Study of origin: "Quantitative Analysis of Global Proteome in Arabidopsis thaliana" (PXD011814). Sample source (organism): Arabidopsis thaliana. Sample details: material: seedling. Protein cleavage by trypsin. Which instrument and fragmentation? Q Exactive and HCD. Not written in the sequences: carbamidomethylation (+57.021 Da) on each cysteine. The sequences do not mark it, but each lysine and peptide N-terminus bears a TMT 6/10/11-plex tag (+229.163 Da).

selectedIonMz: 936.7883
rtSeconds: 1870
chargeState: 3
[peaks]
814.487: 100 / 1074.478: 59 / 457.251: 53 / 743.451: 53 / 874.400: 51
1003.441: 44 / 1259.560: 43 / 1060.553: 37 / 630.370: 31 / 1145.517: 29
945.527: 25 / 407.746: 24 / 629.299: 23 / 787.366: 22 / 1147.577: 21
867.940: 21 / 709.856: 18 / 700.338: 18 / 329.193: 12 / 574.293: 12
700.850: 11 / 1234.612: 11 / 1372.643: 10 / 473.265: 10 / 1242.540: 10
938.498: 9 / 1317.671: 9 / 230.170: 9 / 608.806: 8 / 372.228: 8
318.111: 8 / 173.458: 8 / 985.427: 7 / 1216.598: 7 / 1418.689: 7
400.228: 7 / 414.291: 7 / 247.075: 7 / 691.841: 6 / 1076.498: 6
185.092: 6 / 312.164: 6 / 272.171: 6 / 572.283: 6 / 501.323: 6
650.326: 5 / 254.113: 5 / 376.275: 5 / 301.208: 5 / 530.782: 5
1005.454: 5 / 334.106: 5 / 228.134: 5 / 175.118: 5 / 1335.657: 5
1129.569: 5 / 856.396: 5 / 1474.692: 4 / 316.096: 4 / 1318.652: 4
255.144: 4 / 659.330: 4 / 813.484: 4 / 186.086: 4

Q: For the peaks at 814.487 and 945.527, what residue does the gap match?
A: The gap amounts to 131.040; the matching residue is methionine (M) at residue mass 131.040.

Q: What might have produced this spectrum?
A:
* ALSELAMDSSTTLNAAESSAGDGAGPR | firm

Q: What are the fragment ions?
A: {"y1": 175.118, "y2": 272.171, "y3": 329.193, "y4": 400.228, "y5": 457.251, "y6": 572.283, "y7": 629.299, "y8": 700.338, "y9": 787.366, "y10": 874.400, "y11": 1003.441, "y12": 1074.478, "y13": 1145.517, "y14": 1259.560, "y15": 1372.643, "b1": 301.208, "b2": 414.291, "b3": 501.323, "b4": 630.370, "b5": 743.451, "b6": 814.487, "b7": 945.527, "b8": 1060.553, "b9": 1147.577, "b10": 1234.612, "b11": 1335.657, "y2-NH3": 255.144, "y3-NH3": 312.164, "y10-H2O": 856.396, "y11-H2O": 985.427, "y14-NH3": 1242.540, "b9-H2O": 1129.569, "b10-H2O": 1216.598, "b12-H2O": 1418.689, "internal-NA": 186.086, "internal-LN": 228.134, "internal-MD": 247.075, "internal-MDS-H2O": 316.096, "internal-AMD": 318.111, "internal-MDS": 334.106, "tag ion": 230.170}

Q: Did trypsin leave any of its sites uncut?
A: None were missed.

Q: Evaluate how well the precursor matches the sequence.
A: Expected m/z 936.7888; deviation -0.6 ppm.

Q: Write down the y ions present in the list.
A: y1, y2, y3, y4, y5, y6, y7, y8, y9, y10, y11, y12, y13, y14 and y15.

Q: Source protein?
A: Lysine--tRNA ligase, cytoplasmic (At3g11710, Q9ZPI1), residues 11 to 37; the same sequence is also encoded elsewhere (other genes: 1).